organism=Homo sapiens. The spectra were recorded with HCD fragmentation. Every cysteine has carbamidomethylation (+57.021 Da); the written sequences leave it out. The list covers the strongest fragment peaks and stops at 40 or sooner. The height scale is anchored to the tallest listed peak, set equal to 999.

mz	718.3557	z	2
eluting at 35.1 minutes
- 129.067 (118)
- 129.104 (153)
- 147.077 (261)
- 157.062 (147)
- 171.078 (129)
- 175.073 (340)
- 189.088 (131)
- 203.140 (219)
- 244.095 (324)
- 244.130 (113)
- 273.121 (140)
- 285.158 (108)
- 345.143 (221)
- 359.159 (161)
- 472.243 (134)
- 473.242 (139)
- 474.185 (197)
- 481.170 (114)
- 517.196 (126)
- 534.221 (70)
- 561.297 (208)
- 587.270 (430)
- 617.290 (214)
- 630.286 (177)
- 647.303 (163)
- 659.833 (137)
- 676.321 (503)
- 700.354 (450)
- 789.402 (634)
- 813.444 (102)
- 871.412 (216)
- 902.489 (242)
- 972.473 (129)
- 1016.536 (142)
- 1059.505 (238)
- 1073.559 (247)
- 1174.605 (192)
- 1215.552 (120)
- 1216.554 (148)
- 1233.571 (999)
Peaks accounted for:
mz,ion
203.14,y2
561.30,y5
676.32,y6
789.40,y7
902.49,y8
1016.54,y9
1073.56,y10
1174.61,y11
175.07,b2
534.22,b6
647.30,b7
1233.57,b12
617.29,b12++
157.06,b2-H2O
244.10,b3-H2O
345.14,b4-H2O
517.20,b6-NH3
630.29,b7-NH3
1215.55,b12-H2O
1216.55,b12-NH3
147.08,a2
171.08,int(ST-H2O)
189.09,int(ST)
244.13,int(DK)
273.12,int(TGN)
285.16,int(GNL)
359.16,int(DKD)
472.24,int(LDKD)
474.19,int(DKDD)
Suggested sequence: SSSTGNLLDKDDLA
Assignment confidence: 99%
PTMs: none
Elemental formula: C58H98N16O26
Theoretical neutral mass: 1434.6838 Da
Precursor error: +9.1 ppm
Matched intensity: 75%
Source protein: BAR/IMD domain-containing adapter protein 2 (BAIAP2, Q9UQB8)
Residues: 452-465
Residues the ladder does not order: K10-D12, L13-A14